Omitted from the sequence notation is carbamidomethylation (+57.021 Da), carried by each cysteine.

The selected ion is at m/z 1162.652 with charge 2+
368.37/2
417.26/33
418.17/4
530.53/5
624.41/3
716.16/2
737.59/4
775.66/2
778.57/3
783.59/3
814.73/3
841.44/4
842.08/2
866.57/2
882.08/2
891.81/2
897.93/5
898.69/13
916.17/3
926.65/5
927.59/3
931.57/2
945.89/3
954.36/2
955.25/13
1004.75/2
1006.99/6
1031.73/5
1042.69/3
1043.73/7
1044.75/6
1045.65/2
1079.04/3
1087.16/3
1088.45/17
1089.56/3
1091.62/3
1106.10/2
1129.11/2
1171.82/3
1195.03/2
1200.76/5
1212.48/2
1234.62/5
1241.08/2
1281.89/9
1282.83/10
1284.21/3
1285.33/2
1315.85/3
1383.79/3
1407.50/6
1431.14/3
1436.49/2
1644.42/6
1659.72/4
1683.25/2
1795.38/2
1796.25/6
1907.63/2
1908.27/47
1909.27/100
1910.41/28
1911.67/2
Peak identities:
417.26: y4
530.53: y5
1281.89: y12
1043.73: b10
1171.82: b11
1908.27: b18
1088.45: b21^2
1909.27: y18-NH3
926.65: b9-H2O
418.17: y4 isotope
1910.41: y18-NH3 isotope
Leading candidate: DLVAIMSTLVKPNGEILIPGIM 90%
Elemental formula: C105H182N24O30S2
Backbone bonds with an ion: 5 of 21
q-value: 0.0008
From protein: Cys-Gly metallodipeptidase dug1 (dug1, Q9P6I2)
Position in protein: 243-264
Precursor neutral mass: 2323.289 Da
Order not fixed by the main ion series: D1-V10, P12-L17, P19-I21

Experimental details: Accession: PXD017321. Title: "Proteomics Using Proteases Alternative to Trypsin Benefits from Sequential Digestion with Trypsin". organism=Schizosaccharomyces pombe OY26. The peptide ions were fragmented by CID; the mass spectrometer was LTQ Orbitrap Elite. Fragments were measured at unit resolution, so match them within 0.5 m/z.